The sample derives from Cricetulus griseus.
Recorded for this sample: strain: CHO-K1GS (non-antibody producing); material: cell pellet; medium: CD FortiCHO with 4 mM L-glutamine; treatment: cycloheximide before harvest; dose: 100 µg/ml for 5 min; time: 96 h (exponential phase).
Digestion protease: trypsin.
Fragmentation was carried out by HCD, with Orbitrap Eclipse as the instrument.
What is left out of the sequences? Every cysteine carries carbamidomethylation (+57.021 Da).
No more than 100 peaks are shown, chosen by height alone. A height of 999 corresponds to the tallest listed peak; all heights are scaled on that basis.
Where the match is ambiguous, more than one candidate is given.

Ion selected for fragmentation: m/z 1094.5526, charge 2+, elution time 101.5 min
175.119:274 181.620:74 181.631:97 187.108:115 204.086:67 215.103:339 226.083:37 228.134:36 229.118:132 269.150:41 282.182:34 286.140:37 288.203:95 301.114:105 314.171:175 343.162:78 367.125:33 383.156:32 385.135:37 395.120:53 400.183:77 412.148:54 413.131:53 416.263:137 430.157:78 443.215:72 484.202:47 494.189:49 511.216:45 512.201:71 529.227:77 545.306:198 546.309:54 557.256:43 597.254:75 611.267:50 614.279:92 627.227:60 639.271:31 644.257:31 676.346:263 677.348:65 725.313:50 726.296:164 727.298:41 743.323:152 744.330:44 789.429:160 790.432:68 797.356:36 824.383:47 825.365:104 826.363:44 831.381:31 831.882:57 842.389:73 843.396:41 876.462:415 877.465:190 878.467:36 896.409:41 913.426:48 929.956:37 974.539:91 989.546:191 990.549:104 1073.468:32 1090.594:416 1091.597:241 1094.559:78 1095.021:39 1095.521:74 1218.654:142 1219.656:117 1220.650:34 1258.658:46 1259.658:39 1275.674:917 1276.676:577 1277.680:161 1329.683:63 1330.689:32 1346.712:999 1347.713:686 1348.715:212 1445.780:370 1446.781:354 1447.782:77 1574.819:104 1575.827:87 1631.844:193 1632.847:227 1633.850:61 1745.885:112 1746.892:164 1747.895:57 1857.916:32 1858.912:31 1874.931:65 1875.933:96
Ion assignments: y1 +R = 175.119; y2 +L = 288.203; y3 +Q = 416.263; y4 +E = 545.306; y5 +M = 676.346; y6 +L = 789.429; y7 +S = 876.462; y8 +L = 989.546; y9 +T = 1090.594; y10 +Q = 1218.654; y11 +G = 1275.674; y12 +A = 1346.712; y13 +V = 1445.780; y14 +E = 1574.819; y15 +G = 1631.844; y16 +N = 1745.885; y17 +E = 1874.931; b2 +DV = 215.103; b3 +V = 314.171; b4 +E = 443.215; b5 +N = 557.256; b6 +G = 614.279; b7 +E = 743.323; b8 +V = 842.389; b9 +A = 913.426; y11-NH3 = 1258.658; y12-NH3 = 1329.683; y17-NH3 = 1857.916; b6-NH3 = 597.254; b7-H2O = 725.313; b7-NH3 = 726.296; b8-H2O = 824.383; b8-NH3 = 825.365; b9-NH3 = 896.409; a2 = 187.108; internal-VAG = 228.134; internal-VE = 229.118; internal-GEV = 286.140; internal-ENG = 301.114; internal-VEN = 343.162; internal-VENG = 400.183; internal-ENGE = 430.157; y4+i = 546.309; y5+i = 677.348; b7-NH3+i = 727.298; b7+i = 744.330; y6+i = 790.432; b8-NH3+i = 826.363; b8+i = 843.396; y7+i = 877.465; y7+2i = 878.467; y8+i = 990.549; y9+i = 1091.597; y10+i = 1219.656; y10+2i = 1220.650; y11-NH3+i = 1259.658; y11+i = 1276.676; y11+2i = 1277.680; y12-NH3+i = 1330.689; y12+i = 1347.713; y12+2i = 1348.715; y13+i = 1446.781; y13+2i = 1447.782; y14+i = 1575.827; y15+i = 1632.847; y15+2i = 1633.850; y16+i = 1746.892; y16+2i = 1747.895; y17-NH3+i = 1858.912; y17+i = 1875.933
Best hit: DVVENGEVAGQTLSLMEQLR - 99%
Elemental formula: C91H154N26O34S; Bonds covered: 18 of 19